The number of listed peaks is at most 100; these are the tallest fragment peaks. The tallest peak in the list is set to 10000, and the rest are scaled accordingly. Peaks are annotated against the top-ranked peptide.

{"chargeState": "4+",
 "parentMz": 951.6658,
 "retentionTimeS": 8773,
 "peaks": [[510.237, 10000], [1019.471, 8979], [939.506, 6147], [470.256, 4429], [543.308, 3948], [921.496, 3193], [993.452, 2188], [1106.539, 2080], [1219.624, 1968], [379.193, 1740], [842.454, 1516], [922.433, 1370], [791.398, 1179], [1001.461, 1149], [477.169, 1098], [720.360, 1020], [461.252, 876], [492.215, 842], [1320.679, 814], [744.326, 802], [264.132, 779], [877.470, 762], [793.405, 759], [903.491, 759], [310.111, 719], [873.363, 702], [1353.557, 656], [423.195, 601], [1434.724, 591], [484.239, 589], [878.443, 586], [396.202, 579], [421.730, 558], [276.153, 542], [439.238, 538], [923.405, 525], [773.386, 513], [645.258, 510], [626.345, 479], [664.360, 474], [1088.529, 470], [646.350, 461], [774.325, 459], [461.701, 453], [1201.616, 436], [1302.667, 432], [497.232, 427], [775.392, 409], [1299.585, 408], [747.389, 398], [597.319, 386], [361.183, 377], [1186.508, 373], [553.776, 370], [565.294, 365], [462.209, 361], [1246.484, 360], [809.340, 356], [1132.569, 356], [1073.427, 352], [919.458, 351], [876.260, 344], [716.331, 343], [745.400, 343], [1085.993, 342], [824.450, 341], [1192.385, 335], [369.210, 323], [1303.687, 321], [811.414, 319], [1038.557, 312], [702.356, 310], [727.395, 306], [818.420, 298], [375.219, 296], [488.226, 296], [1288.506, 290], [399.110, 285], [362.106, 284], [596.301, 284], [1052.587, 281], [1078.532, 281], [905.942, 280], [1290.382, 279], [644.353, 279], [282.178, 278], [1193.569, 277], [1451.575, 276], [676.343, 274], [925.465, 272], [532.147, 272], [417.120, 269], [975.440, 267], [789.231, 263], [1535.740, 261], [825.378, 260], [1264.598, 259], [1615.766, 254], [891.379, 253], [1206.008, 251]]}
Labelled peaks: 276.153 y2+, 282.178 int(PLA), 310.111 b3+, 369.210 int(SPLA), 375.219 y3+, 396.202 b8++, 417.120 int(DEGD), 421.730 y8++, 423.195 b4+, 461.252 y9-H2O++, 470.256 y9++, 484.239 int(PLASD), 488.226 b10-H2O++, 492.215 b5-H2O+, 497.232 b10++, 543.308 y5+, 553.776 b11++, 565.294 int(PPTTPA), 597.319 int(PLASDI), 626.345 y6-H2O+, 644.353 y6+, 702.356 b7-H2O+, 720.360 b7+, 727.395 y7-H2O+, 745.400 y7+, 773.386 b8-H2O+, 791.398 b8+, 824.450 y8-H2O+, 842.454 y8+, 921.496 y9-H2O+, 939.506 y9+, 975.440 b10-H2O+, 993.452 b10+, 1052.587 y10+, 1088.529 b11-H2O+, 1106.539 b11+, 1201.616 b12-H2O+, 1206.008 b24-H3PO4++, 1219.624 b12+, 1246.484 b24-NH3++, 1302.667 b13-H2O+, 1320.679 b13+, 1434.724 b14+, 1535.740 b15+
First choice: GHDLSPLASDILTNTS[Phospho]GSMDEGDDY[Phospho]LPPTTPAVEK 35% or GHDLSPLASDILTNTSGS[Phospho]MDEGDDY[Phospho]LPPTTPAVEK 30% or GHDLSPLASDILTNTS[Phospho]GS[Phospho]MDEGDDYLPPTTPAVEK 15% or GHDLSPLASDILTNT[Phospho]SGSMDEGDDY[Phospho]LPPTTPAVEK 5%
Localization is not certain.
From protein: Microtubule-associated protein 2 (Map2, P15146)
Location: 724-758
Measured neutral mass: 3802.634 Da

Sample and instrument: Species in the dataset: Macaca mulatta and Rattus norvegicus. Enzyme used for proteolysis: trypsin. Spectra were acquired on Q Exactive.